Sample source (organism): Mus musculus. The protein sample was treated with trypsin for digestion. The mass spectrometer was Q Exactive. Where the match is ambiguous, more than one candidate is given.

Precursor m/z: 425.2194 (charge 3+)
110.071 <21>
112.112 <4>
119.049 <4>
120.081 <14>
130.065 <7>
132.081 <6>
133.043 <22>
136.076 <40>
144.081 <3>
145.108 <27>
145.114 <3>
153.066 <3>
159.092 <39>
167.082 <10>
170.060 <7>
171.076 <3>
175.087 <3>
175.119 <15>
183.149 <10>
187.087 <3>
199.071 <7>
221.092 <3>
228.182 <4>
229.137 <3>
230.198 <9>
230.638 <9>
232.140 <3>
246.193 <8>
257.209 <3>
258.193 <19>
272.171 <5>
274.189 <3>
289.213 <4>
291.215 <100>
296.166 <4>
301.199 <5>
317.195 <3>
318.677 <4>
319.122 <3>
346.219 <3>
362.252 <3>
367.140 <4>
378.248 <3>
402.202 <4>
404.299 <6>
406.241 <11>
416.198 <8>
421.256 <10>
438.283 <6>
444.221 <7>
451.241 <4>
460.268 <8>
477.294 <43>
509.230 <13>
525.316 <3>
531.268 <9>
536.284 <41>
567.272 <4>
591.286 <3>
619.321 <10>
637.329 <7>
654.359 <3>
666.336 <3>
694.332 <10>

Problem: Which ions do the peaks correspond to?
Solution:
| m/z | ion |
|---|---|
| 291.215 | y1 +K[iTRAQ4plex] |
| 477.294 | y2 +W |
| 258.193 | b1 +[iTRAQ4plex]-I |
| 421.256 | b2 +Y |
| 536.284 | b3 +D |
| 637.329 | b4 +T |
| 274.189 | y1-NH3 |
| 460.268 | y2-NH3 |
| 230.638 | y2-NH3^2+ |
| 619.321 | b4-H2O |
| 230.198 | a1 |
| 133.043 | Imm-C(cam) |
| 136.076 | Imm-Y |
| 159.092 | Imm-W |
| 145.108 | tag ion |

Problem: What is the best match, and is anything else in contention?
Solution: [iTRAQ4plex]-IYDTC[Carbamidomethyl]WK[iTRAQ4plex] (prob. 98%)

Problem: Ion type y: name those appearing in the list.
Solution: y1 and y2.